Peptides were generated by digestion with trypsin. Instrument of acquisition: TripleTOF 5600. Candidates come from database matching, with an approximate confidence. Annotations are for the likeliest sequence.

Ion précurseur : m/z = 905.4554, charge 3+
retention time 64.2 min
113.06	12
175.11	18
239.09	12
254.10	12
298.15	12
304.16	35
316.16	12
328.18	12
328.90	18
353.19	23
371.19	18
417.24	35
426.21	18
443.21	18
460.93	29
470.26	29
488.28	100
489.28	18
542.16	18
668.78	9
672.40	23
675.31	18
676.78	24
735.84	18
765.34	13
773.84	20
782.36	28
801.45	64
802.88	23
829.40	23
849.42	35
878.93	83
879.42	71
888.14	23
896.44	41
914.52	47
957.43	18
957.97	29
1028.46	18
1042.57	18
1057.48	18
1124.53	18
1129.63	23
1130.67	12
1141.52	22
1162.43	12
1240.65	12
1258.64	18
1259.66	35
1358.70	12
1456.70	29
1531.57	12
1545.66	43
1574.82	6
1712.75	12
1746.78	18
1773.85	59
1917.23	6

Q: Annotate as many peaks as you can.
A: y2 = 304.16 | y3 = 417.24 | y4 = 488.28 | y6 = 672.40 | y7 = 801.45 | y8 = 914.52 | y9 = 1042.57 | y10 = 1129.63 | b4 = 371.19 | b5 = 470.26 | b9 = 957.43 | b10 = 1028.46 | b11 = 1141.52 | b14 = 1456.70 | y11-18 = 1240.65 | b4-18 = 353.19 | b11-17 = 1124.53 | internal EEAI = 443.21

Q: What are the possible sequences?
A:
- EAVAVNDEEAITDVESQLEAIAIER [90%]